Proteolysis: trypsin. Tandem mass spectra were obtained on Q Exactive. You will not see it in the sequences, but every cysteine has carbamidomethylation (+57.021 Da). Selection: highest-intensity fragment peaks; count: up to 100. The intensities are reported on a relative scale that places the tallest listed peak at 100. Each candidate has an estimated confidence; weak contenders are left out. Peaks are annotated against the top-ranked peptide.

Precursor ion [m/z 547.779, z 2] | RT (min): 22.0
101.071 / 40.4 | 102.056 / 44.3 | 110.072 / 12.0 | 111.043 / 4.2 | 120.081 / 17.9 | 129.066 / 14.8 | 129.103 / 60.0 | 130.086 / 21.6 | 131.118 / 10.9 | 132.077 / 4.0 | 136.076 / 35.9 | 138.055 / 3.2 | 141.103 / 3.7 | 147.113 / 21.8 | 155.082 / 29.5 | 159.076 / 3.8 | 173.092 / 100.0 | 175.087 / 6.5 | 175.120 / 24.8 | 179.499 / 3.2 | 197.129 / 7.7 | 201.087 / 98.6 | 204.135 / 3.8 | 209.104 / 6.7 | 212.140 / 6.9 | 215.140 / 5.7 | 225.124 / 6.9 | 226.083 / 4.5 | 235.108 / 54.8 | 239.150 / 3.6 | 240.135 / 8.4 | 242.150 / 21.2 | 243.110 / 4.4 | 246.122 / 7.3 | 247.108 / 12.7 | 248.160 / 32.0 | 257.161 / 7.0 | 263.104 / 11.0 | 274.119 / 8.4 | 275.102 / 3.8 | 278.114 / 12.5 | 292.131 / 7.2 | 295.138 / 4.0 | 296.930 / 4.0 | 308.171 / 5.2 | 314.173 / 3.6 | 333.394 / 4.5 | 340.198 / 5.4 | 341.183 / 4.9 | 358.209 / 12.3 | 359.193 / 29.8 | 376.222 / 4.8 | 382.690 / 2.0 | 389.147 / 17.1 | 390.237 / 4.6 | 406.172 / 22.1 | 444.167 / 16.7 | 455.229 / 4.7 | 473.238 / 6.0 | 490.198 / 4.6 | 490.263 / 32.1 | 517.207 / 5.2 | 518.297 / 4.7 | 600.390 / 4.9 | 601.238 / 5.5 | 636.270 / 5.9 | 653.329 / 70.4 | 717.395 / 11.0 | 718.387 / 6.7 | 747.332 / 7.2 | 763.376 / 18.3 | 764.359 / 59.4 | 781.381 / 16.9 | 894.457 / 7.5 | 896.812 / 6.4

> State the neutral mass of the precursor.
Result 1093.543 Da; calc: (m/z − 1.00728) × 2.

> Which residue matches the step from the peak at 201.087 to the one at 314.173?
The spacing of 113.086 matches leucine or isoleucine (L/I), whose residue mass is 113.084.

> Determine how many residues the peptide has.
Peptide length = 9 residues.

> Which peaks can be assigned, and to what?
y1	147.113
y2	248.160
y3	376.222
y4	490.263
y5	653.329
y6	781.381
y7	894.457
b2	201.087
b3	314.173
y1-H2O	129.103
y1-NH3	130.086
y3-H2O	358.209
y3-NH3	359.193
y4-NH3	473.238
y6-H2O	763.376
y6-NH3	764.359
a2	173.092
int IQ	242.150
int NQ	243.110
int YN	278.114
int QY	292.131
int QYN	406.172
imm(Q)	101.071
imm(E)	102.056
imm(Y)	136.076

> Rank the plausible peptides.
AEIQYNQTK
How sure: 0.99